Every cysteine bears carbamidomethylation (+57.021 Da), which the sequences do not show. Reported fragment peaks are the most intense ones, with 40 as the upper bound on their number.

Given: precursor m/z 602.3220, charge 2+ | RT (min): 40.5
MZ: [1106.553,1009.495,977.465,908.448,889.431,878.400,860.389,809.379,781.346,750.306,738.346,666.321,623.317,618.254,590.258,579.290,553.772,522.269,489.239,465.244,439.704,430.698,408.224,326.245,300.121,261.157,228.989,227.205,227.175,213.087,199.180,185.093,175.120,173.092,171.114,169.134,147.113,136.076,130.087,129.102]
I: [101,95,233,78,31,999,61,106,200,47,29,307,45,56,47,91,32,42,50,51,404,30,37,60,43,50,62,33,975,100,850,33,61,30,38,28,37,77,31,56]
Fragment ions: 147.113 = y1, 261.157 = y3, 408.224 = y4, 465.244 = y5, 522.269 = y6, 579.290 = y7, 666.321 = y8, 781.346 = y9, 878.400 = y10, 439.704 = y10(2+), 977.465 = y11, 489.239 = y11(2+), 227.175 = b2, 326.245 = b3, 129.102 = y1-H2O, 130.087 = y1-NH3, 860.389 = y10-H2O, 430.698 = y10-H2O(2+), 199.180 = a2, 185.093 = int. PD-CO, 213.087 = int. PD, 300.121 = int. PDS
ID: IIVPDSGGGFGGK (near certain, 99%)
Modified residues: none; Elemental formula: C54H86N14O17; Error: -0.1 ppm; Matched intensity: 83%; Bond coverage: 10 of 12; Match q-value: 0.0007; Observed mass: 1202.629 Da; Order not shown by the fragments: none

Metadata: Sample conditions: organism: Metallosphaera javensis and Candidatus Micrarchaeota ARM-1; material: whole cells; treatment: co-culture with symbiont ARM-1. The proteins had been digested by trypsin. Peptides were fragmented with HCD and the spectra were recorded on Orbitrap Exploris 480.